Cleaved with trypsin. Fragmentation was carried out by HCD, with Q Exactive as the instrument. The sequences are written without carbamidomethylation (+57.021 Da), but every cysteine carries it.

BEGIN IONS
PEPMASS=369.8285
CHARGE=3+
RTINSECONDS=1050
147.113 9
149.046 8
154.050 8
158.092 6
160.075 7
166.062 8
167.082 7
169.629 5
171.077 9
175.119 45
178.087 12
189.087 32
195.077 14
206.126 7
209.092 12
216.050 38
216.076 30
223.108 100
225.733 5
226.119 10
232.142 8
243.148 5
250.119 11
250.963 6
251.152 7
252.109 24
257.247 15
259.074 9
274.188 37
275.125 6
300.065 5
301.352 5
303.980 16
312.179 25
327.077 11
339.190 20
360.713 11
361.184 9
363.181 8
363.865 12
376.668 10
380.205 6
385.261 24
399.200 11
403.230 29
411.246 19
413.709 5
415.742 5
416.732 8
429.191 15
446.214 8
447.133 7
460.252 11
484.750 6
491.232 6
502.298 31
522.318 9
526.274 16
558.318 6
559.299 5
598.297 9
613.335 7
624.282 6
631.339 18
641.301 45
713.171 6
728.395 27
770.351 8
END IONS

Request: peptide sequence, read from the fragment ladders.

The uncharged mass of the precursor at m/z 369.8285 (3+) is 1106.464 Da.

y series | from C-terminus | start H2O + H+ (19.018):
y1 175.119: +156.101 = R
y2 312.179: +137.060 = H
y3 411.246: +99.067 = V
y4 526.274: +115.028 = D
y5 641.301: +115.027 = D
y6 770.351: +129.050 = E
How far from the last y ion to MH+? 337.12 = unidentified residues

What the steps support is <337.12>EDDVHR; they leave the rest open.

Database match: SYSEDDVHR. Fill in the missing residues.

Gap 337.12 -> SYS (337.127)
The peptide's calculated mass is 1106.463 Da.

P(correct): 99%
What each peak is: a2 at 223.108 | y5 at 641.301 | y1 at 175.119 | y2 at 312.179 | y3 at 411.246 | y4 at 526.274 | y7²⁺ at 429.191 | y6-H2O²⁺ at 376.668 | y6 at 770.351 | y3²⁺ at 206.126 | SEDD internal at 447.133 | y1-NH3 at 158.092